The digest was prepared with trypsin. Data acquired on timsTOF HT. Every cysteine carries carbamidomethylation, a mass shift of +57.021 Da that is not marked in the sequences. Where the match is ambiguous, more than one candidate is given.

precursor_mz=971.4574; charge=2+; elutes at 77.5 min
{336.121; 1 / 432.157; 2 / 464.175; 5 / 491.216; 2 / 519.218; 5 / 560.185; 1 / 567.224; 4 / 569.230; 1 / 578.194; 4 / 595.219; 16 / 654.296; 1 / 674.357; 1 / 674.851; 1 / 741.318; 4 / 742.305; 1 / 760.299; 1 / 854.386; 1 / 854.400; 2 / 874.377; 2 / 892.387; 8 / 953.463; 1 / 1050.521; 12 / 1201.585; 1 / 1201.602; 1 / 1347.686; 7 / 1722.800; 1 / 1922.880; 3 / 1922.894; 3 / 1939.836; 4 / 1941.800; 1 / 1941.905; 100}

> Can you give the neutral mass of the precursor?
1940.900 Da, found by subtracting 1.00728 from the m/z and multiplying the difference by 2.

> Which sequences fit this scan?
YGDQMPSLPVLSYDNSR [99%]

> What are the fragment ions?
  336.12 b3
  432.16 internal-GDQM
  464.18 b4
  491.22 y4
  567.22 a5
  578.19 b5-NH3
  595.22 b5
  654.30 y5
  674.36 y12^2+
  741.32 y6
  854.40 y7
  874.38 b8-H2O
  892.39 b8
  953.46 y8
  1050.52 y9
  1201.59 b11
  1347.69 y12
  1941.91 p

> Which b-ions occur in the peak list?
b3, b4, b5, b8 and b11.

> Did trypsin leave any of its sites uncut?
Count: 0.

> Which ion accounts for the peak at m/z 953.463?
m/z 953.463, ion y8, the last 8 residues (VLSYDNSR), charge 1+.